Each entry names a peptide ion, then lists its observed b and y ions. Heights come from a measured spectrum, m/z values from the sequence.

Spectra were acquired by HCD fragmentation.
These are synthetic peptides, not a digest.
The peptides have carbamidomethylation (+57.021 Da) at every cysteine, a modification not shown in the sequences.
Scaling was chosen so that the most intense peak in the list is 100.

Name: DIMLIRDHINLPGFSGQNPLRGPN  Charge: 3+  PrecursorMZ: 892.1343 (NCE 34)
133.061 (1) = y1
229.118 (20) = b2
230.114 (5) = y2
287.135 (8) = y3
327.190 (2) = y6++
360.159 (16) = b3
384.212 (1) = y7++
443.236 (7) = y4
473.243 (6) = b4
497.761 (38) = b8++
554.303 (19) = b9++
556.320 (2) = y5
586.327 (1) = b5
593.802 (1) = y11++
611.324 (100) = b10++
622.313 (1) = y12++
653.373 (28) = y6
667.866 (23) = b11++
670.839 (27) = y13++
716.392 (1) = b12++
727.381 (2) = y14++
742.428 (3) = b6
744.903 (4) = b13++
767.416 (12) = y7
818.437 (1) = b14++
857.455 (8) = b7
861.953 (1) = b15++
890.464 (1) = b16++
895.474 (2) = y8
952.496 (10) = y9
954.493 (2) = b17++
994.514 (20) = b8
1011.515 (2) = b18++
1039.528 (13) = y10
1045.038 (1) = y19++
1101.580 (2) = y20++
1107.598 (5) = b9
1158.122 (2) = y21++
1186.596 (4) = y11
1194.634 (1) = b21++
1221.641 (6) = b10
1223.642 (4) = y22++
1243.618 (7) = y12
1334.725 (7) = b11
1340.671 (18) = y13

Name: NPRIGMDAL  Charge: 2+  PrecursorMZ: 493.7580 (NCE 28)
132.102 (75) = y1
203.139 (35) = y2
318.166 (4) = y3
368.204 (8) = b3
392.692 (30) = b7++
428.211 (21) = b8++
436.737 (7) = y8++
481.288 (9) = b4
538.310 (7) = b5
619.312 (2) = y6
669.350 (17) = b6
775.413 (7) = y7
784.377 (100) = b7
855.414 (81) = b8
872.466 (5) = y8

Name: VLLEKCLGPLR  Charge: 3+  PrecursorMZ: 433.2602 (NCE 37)
175.119 (31) = y1
193.132 (4) = y3++
213.160 (20) = b2
221.642 (1) = y4++
288.203 (5) = y2
326.244 (1) = b3
358.200 (1) = y6++
385.256 (22) = y3
422.247 (24) = y7++
442.277 (83) = y4
455.286 (1) = b4
486.768 (4) = y8++
543.310 (4) = y9++
555.361 (60) = y5
599.852 (2) = y10++
715.392 (100) = y6
743.412 (1) = b6
843.487 (37) = y7
972.530 (22) = y8
1085.614 (2) = y9

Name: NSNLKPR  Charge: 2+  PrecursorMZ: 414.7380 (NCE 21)
175.119 (8) = y1
202.082 (50) = b2
272.172 (75) = y2
314.200 (63) = y5++
316.125 (25) = b3
357.716 (100) = y6++
400.267 (56) = y3
429.209 (25) = b4
513.351 (51) = y4
627.394 (56) = y5
714.426 (6) = y6

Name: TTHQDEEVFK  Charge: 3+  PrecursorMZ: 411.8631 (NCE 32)
147.113 (73) = y1
197.128 (3) = y3++
203.103 (4) = b2
292.127 (6) = b5++
294.181 (100) = y2
340.162 (13) = b3
356.648 (2) = b6++
393.250 (30) = y3
468.220 (6) = b4
516.243 (21) = y8++
522.292 (22) = y4
566.767 (14) = y9++
583.247 (24) = b5
651.335 (9) = y5
712.290 (13) = b6
766.362 (10) = y6
841.332 (8) = b7
894.420 (16) = y7